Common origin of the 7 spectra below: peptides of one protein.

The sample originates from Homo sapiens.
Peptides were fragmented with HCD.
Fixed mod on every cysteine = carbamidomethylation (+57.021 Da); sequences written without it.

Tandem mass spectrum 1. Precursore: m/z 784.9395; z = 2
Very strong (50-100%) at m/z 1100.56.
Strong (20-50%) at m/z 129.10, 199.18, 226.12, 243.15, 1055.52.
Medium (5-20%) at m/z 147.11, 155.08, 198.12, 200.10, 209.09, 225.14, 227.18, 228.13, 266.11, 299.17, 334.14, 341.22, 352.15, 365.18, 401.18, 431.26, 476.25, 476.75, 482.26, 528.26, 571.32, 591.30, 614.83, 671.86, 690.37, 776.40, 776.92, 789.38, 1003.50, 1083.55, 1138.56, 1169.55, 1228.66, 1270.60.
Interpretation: IINKPTINEDANVK
Reliability: 99%
Next best: none in contention
Marked peaks:
ion	m/z
y1-H2O	129.10
y1	147.11
a2	199.18
b2	227.18
internal IN	228.13
internal NK	243.15
b3	341.22
y4	431.26
y11(2+)	614.83
y12(2+)	671.86
y7	789.38
y9	1003.50
y10	1100.56
y11	1228.66

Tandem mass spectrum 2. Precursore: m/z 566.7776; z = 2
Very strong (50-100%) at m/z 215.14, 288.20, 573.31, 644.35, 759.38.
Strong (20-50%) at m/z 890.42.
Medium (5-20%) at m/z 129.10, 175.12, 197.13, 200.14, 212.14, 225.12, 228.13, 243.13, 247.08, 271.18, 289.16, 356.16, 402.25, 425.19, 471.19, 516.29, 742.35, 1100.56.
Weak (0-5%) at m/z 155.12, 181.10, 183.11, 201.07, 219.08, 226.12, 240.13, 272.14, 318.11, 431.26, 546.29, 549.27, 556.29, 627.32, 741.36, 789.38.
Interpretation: ELMDAGNINR
Reliability: 99%
Next best: none in contention
Marked peaks:
ion	m/z
y1	175.12
internal NI-CO	200.14
a2	215.14
internal MD-CO	219.08
b2-H2O	225.12
internal NI	228.13
b2	243.13
internal MD	247.08
y2-NH3	272.14
y2	289.16
internal MDA	318.11
b3-H2O	356.16
y3	402.25
b4-H2O	471.19
y4	516.29
y5-NH3	556.29
y5	573.31
y6-NH3	627.32
y6	644.35
y7-H2O	741.36
y7-NH3	742.35
y7	759.38
y8	890.42

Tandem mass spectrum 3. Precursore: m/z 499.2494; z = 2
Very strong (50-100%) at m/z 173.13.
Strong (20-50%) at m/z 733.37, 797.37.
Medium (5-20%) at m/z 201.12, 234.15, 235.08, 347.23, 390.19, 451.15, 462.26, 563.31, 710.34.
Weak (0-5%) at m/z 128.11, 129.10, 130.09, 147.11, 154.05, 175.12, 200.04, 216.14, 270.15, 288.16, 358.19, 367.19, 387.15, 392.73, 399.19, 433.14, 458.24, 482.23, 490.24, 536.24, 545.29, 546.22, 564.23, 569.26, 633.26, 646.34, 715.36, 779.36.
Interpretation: SLSM(+15.99)TDLSK
Reliability: 99%
Next best: none in contention
Marked peaks:
ion	m/z
y1-H2O	129.10
y1-NH3	130.09
y1	147.11
a2	173.13
b2	201.12
y2-H2O	216.14
y2	234.15
internal SM(+15.99)	235.08
b3-H2O	270.15
b3	288.16
y3	347.23
y7-CH4SO(2+)	367.19
y7-H2O(2+)	390.19
y7(2+)	399.19
internal SM(+15.99)TD	451.15
y4	462.26
prec-H2O(2+)	490.24
b5	536.24
y5-H2O	545.29
y5	563.31
b6-H2O	633.26
y6-CH4SO	646.34
y6	710.34
y7-CH4SO	733.37
y7-H2O	779.36
y7	797.37

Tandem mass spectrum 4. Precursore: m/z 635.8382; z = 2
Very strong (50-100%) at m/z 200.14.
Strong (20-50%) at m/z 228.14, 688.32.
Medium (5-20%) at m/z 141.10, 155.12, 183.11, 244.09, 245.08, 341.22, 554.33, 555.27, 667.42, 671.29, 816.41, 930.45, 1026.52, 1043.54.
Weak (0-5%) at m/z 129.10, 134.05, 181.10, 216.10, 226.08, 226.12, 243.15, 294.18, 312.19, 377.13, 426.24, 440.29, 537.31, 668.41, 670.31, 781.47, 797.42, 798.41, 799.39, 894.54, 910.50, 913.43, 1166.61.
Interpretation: NIINKPTINED
Reliability: 99%
Next best: none in contention
Marked peaks:
ion	m/z
y1	134.05
a2	200.14
internal NE-CO	216.10
internal NE-H2O	226.08
b2	228.14
internal NK	243.15
internal NE	244.09
y2-H2O	245.08
internal PTI-H2O	294.18
internal PTI	312.19
b3	341.22
y3	377.13
internal PTIN	426.24
internal KPTI	440.29
y6-H2O	670.31
y6-NH3	671.29
y6	688.32
y7-H2O	798.41
y7-NH3	799.39
y7	816.41
b8	894.54
y8-NH3	913.43
y8	930.45
y9-NH3	1026.52
y9	1043.54

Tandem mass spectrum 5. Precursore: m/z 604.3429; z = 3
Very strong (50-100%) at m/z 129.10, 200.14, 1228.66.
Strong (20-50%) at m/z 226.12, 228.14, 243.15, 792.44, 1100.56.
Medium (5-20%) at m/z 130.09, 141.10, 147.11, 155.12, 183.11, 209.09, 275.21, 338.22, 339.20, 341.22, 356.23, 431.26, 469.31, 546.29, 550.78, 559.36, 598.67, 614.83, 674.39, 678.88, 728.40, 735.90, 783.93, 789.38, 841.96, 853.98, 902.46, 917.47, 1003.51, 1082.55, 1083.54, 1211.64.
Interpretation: KNIINKPTINEDANVK
Reliability: 99%
Next best: none in contention
Marked peaks:
ion	m/z
y1-H2O	129.10
y1-NH3	130.09
y1	147.11
internal NI-CO	200.14
b2-NH3	226.12
internal NI	228.14
b2	243.15
b3-H2O	338.22
b3-NH3	339.20
internal NII	341.22
b3	356.23
y4	431.26
b4	469.31
y5	546.29
y10(2+)	550.78
prec-NH3(3+)	598.67
y11(2+)	614.83
y13(2+)	728.40
y7	789.38
y15(2+)	841.96
y8	902.46
y9	1003.51
y10-H2O	1082.55
y10-NH3	1083.54
y10	1100.56
y11-NH3	1211.64
y11	1228.66

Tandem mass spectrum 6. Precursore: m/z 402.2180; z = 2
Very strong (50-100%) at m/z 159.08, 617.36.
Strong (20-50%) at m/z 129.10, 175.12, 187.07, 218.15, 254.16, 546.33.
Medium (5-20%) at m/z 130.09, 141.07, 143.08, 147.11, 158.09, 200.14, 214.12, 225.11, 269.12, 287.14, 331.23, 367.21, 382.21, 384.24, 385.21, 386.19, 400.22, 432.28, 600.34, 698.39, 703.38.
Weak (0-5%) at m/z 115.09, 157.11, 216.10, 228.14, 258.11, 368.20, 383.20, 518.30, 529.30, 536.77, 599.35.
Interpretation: DAANTLAK
Reliability: 99%
Next best: none in contention
Marked peaks:
ion	m/z
internal AA-CO	115.09
y1-H2O	129.10
y1-NH3	130.09
internal AA	143.08
y1	147.11
a2	159.08
b2	187.07
y2-H2O	200.14
internal NT	216.10
y2	218.15
b3	258.11
internal ANT-H2O	269.12
internal ANT	287.14
y3	331.23
internal ANTL	400.22
y4	432.28
y5-NH3	529.30
y5	546.33
y6-H2O	599.35
y6-NH3	600.34
y6	617.36

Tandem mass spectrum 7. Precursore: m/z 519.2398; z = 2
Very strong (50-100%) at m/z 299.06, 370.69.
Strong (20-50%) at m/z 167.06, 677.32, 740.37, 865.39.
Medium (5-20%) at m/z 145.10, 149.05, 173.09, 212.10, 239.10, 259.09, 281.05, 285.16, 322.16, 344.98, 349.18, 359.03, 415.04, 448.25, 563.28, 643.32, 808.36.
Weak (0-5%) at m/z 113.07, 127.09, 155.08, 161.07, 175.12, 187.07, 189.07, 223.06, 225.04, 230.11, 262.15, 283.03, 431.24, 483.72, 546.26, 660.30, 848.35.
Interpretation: ATGMNDVSSR
Reliability: 99%
Next best: none in contention
Marked peaks:
ion	m/z
a2	145.10
b2-H2O	155.08
b2	173.09
y1	175.12
b3-H2O	212.10
b3	230.11
y2	262.15
y3	349.18
y4	448.25
y9(2+)	483.72
y5	563.28
y6-NH3	660.30
y6	677.32
y7	808.36
y8-NH3	848.35
y8	865.39

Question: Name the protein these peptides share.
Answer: Kinesin-like protein KIF16B (KIF16B, Q96L93).

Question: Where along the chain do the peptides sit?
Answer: ELMDAGNINR (200-209), ATGMNDVSSR (213-222), DAANTLAK (295-302), KNIINKPTINEDANVK (356-371), NIINKPTINED (357-367), IINKPTINEDANVK (358-371), SLSMTDLSK (573-581).

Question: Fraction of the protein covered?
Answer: 53 of the 1317 residues, or 4%.